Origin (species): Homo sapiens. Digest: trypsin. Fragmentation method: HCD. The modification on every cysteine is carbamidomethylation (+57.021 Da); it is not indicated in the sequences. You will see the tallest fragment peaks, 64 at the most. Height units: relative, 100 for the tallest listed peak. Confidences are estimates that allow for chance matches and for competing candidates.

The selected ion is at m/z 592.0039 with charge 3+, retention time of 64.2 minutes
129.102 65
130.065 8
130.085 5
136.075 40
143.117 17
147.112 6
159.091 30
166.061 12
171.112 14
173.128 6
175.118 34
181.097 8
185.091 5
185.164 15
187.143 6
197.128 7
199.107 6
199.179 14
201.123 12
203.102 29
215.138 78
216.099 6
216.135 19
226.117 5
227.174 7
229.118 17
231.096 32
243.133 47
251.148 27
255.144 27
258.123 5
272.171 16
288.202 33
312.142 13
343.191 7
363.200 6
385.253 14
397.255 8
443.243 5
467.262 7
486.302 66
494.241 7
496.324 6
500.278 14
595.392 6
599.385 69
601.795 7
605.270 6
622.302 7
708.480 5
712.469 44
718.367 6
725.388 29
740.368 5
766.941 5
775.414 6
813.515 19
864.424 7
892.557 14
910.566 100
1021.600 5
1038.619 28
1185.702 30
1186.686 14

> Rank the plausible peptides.
1. LEMSKFQPTLLTLPR	99%

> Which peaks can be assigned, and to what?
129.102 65 unassigned
130.065 8 unassigned
130.085 5 unassigned
136.075 40 unassigned
143.117 17 unassigned
147.112 6 unassigned
159.091 30 unassigned
166.061 12 unassigned
171.112 14 PT-CO internal
173.128 6 unassigned
175.118 34 y1
181.097 8 PT-H2O internal
185.091 5 unassigned
185.164 15 unassigned
187.143 6 unassigned
197.128 7 unassigned
199.107 6 PT internal
199.179 14 LL-CO internal
201.123 12 unassigned
203.102 29 unassigned
215.138 78 a2
216.099 6 unassigned
216.135 19 SK internal
226.117 5 QP internal
227.174 7 LL internal
229.118 17 unassigned
231.096 32 unassigned
243.133 47 b2
251.148 27 unassigned
255.144 27 y2-NH3
258.123 5 unassigned
272.171 16 y2
288.202 33 unassigned
312.142 13 unassigned
343.191 7 unassigned
363.200 6 SKF internal
385.253 14 y3
397.255 8 unassigned
443.243 5 unassigned
467.262 7 unassigned
486.302 66 y4
494.241 7 MSKF internal
496.324 6 unassigned
500.278 14 unassigned
595.392 6 unassigned
599.385 69 y5
601.795 7 unassigned
605.270 6 unassigned
622.302 7 unassigned
708.480 5 unassigned
712.469 44 y6
718.367 6 unassigned
725.388 29 unassigned
740.368 5 unassigned
766.941 5 unassigned
775.414 6 unassigned
813.515 19 y7
864.424 7 b7
892.557 14 y8-H2O
910.566 100 y8
1021.600 5 y9-NH3
1038.619 28 y9
1185.702 30 y10
1186.686 14 unassigned

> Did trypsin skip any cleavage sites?
1: after K5.